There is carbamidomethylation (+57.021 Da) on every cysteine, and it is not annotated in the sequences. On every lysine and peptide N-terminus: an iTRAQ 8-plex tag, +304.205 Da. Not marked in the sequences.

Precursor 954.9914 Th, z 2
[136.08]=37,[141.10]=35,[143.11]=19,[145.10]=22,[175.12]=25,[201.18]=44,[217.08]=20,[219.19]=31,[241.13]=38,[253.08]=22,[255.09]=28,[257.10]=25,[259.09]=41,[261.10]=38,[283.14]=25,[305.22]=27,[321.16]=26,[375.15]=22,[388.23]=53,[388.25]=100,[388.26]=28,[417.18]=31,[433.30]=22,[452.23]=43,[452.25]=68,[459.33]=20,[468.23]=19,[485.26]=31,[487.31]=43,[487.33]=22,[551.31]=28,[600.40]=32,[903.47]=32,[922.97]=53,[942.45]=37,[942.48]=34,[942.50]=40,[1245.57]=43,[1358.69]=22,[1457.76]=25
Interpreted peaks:
| m/z | ion |
|---|---|
| 136.08 | Y immonium |
| 175.12 | y1+ |
| 321.16 | y2-NH3+ |
| 417.18 | IGMD internal |
| 452.25 | b1+ |
| 468.23 | y3-NH3+ |
| 485.26 | y3+ |
| 551.31 | b2+ |
| 942.48 | y8+ |
| 1245.57 | y11+ |
Top hit: M[Oxidation]VIGMDVAASEFYR (fairly confident)
Formula: C77[13C]7H133N20[15N]O25S2; Calculated monoisotopic mass: 1907.9428 Da; Share of listed intensity explained: 25%; Bonds covered: 6 of 13; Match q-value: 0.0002; Protein: Gamma-enolase (Eno2, P07323); Protein positions: 240-253; Order not fixed by the main ion series: G4-D6, V7-E11, F12-Y13

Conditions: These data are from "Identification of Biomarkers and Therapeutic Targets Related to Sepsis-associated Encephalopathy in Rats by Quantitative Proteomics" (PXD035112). This one is from Rattus norvegicus. Conditions of this sample: strain: Sprague-Dawley; material: whole brain tissue; time: 24 h after surgery; mixed groups: cecal ligation and puncture sepsis and sham surgery. The digesting enzyme was trypsin. The peptides were measured on TripleTOF 5600.